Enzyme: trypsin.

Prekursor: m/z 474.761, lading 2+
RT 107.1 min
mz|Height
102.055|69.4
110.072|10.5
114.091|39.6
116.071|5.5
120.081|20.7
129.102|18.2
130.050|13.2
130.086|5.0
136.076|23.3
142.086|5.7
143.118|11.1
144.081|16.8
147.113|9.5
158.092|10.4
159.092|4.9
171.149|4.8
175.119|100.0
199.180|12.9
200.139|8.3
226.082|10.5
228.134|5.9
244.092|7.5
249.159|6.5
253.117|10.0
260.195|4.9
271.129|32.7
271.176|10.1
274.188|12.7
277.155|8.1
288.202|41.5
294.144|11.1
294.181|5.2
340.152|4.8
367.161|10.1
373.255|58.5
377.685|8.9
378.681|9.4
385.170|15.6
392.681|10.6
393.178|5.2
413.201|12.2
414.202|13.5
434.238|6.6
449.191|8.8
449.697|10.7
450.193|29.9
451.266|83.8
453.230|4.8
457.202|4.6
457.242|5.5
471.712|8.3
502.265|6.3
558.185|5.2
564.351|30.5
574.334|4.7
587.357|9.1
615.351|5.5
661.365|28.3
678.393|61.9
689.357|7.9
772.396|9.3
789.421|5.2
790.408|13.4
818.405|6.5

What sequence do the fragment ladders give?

Converting the precursor at m/z 474.761 (2+) to neutral mass gives 947.507 Da.

Series: y; read from: C-terminus; start: water plus a proton (19.018):
y1 175.119: +156.101 = R
y2 288.202: +113.083 = L/I
y3 451.266: +163.064 = Y
y4 564.351: +113.085 = L/I
y5 678.393: +114.042 = N
MH+ - last y ion: 270.12 = a gap that this step does not resolve

b series, read from the N-terminus, beginning at a proton (1.007):
b1 142.086: +141.079 = L/I with the terminal +27.99
b2 271.129: +129.043 = E
b3 385.170: +114.041 = N

matched_peptide = [Formyl]-IENIYLR; calculated_mass = 947.508 Da. The ladders do not distinguish L from I.

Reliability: 90%
Ions assigned: 175.119 (y1), 288.202 (y2), 451.266 (y3), 564.351 (y4), 678.393 (y5), 142.086 (b1), 271.129 (b2), 385.170 (b3), 158.092 (y1-NH3), 271.176 (y2-NH3), 434.238 (y3-NH3), 661.365 (y5-NH3), 789.421 (y6-H2O), 790.408 (y6-NH3), 253.117 (b2-H2O), 367.161 (b3-H2O), 114.091 (a1), 200.139 (int NI-CO), 226.082 (int EN-H2O), 228.134 (int NI), 244.092 (int EN), 249.159 (int IY-CO), 277.155 (int IY), 102.055 (immonium E), 136.076 (immonium Y)